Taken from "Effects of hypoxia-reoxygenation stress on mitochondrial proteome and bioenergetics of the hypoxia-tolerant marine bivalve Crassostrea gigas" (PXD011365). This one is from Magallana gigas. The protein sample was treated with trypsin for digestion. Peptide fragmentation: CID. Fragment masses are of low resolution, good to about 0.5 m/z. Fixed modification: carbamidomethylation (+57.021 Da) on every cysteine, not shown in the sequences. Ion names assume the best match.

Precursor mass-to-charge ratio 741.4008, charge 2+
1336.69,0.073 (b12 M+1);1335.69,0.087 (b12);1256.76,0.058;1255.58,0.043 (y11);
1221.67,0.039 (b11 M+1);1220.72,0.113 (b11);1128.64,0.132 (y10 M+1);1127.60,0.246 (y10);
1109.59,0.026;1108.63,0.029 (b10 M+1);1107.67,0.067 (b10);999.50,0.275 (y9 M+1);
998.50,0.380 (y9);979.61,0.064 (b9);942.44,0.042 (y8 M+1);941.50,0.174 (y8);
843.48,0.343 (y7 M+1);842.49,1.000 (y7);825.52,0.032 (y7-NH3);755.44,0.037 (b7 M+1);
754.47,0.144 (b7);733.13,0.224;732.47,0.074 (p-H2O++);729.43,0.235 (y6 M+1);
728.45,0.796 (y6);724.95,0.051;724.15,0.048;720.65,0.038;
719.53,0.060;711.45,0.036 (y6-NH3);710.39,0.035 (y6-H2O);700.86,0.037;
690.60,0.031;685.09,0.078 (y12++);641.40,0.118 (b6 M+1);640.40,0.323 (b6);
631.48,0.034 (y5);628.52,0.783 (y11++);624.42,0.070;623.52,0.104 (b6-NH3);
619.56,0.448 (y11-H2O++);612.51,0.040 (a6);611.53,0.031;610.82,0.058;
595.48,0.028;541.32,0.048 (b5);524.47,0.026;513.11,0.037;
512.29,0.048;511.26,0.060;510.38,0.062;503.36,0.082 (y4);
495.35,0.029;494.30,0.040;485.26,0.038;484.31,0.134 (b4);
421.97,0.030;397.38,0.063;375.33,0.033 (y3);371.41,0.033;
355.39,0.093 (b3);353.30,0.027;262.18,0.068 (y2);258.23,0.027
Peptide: LLQEGVNPQQLDK, secure
Mods: none
Mass error: -1.0 ppm
Observed mass: 1480.787 Da